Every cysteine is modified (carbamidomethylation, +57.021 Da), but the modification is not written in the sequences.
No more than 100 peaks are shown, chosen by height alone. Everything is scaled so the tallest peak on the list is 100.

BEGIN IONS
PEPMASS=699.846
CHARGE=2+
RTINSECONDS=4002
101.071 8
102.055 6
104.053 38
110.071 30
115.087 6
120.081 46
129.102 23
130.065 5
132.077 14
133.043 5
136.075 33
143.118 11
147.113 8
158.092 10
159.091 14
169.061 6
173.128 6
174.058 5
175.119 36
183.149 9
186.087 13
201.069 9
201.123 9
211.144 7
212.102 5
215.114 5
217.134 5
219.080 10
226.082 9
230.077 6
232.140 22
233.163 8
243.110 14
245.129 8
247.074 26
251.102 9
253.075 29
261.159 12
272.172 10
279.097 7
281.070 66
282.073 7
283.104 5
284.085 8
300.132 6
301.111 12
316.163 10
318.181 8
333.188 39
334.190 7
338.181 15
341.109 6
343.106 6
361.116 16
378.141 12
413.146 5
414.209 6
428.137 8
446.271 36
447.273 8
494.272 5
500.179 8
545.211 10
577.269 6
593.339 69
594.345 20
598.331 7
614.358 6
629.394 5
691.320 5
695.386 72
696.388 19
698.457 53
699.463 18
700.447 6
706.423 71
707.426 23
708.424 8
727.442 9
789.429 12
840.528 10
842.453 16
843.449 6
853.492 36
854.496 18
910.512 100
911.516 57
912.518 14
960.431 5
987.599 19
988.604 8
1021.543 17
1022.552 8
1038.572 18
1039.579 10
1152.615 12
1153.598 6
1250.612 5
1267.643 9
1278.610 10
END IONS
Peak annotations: 101.071: imm Q, 104.053: imm M, 120.081: imm F, 158.092: y1-NH3, 175.119: y1, 186.087: int. QG, 215.114: y2-NH3, 219.080: a2, 230.077: int. DN, 232.140: y2, 233.163: int. FL-CO, 243.110: int. NQ, 247.074: b2, 261.159: int. FL, 300.132: int. NQG, 316.163: y3-NH3, 318.181: int. GFL, 333.188: y3, 334.190: y3 isotope, 343.106: b3-H2O, 361.116: b3, 446.271: y4, 447.273: y4 isotope, 593.339: y5, 594.345: y5 isotope, 706.423: y6, 707.426: y6 isotope, 708.424: y6 2nd isotope, 853.492: y7, 854.496: y7 isotope, 910.512: y8, 911.516: y8 isotope, 912.518: y8 2nd isotope, 1021.543: y9-NH3, 1022.552: y9-NH3 isotope, 1038.572: y9, 1039.579: y9 isotope, 1152.615: y10, 1250.612: y11-NH3, 1267.643: y11
Peptide call: MDNQGFLFITGR
Confidence: 99%
Modifications: none
Elemental formula: C62H95N17O18S
Calculated mass: 1397.6762 Da
Explained intensity: 54%
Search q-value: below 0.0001
Neutral mass: 1397.677 Da

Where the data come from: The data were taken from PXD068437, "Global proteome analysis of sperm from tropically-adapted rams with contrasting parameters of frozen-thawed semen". The origin of the sample is Ovis aries. Sample details: strain: hair sheep. Digested with trypsin. Measured on Q Exactive Plus.